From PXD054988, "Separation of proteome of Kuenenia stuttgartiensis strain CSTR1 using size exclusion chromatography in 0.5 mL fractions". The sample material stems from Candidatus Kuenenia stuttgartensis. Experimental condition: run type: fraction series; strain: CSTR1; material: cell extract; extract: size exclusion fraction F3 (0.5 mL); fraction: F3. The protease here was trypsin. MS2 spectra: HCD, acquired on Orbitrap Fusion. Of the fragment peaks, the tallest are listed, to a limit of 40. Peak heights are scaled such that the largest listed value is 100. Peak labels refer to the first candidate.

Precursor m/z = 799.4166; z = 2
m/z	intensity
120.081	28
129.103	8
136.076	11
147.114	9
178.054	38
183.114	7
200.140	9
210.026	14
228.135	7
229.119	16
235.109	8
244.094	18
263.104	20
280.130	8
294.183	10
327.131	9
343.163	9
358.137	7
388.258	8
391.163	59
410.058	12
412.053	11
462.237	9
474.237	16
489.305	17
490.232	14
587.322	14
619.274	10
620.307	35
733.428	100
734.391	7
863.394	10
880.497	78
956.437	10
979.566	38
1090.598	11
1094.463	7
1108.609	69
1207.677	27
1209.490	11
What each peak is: y1 (147.114), y3 (388.258), y4 (489.305), y6 (733.428), y7 (880.497), y8 (979.566), y9 (1108.609), y10 (1207.677), b2 (263.104), b3 (391.163), b4 (490.232), b5 (619.274), y1-H2O (129.103), y9-H2O (1090.598), a2 (235.109), a4 (462.237), internal-QV-CO (200.140), internal-QV (228.135), internal-VE (229.119), internal-DQ (244.094), internal-DQV (343.163), internal-PFTQ (474.237), internal-PFTQI (587.322), F immonium (120.081)
ID: FDQVEVFPFTQIK (99%)
Modified residues: none | Bond coverage: 9 of 12 | Observed mass: 1596.819 Da | Specificity: one end was not made by the enzyme | Residues the ladder does not order: F1-D2, P8-F9, Q11-I12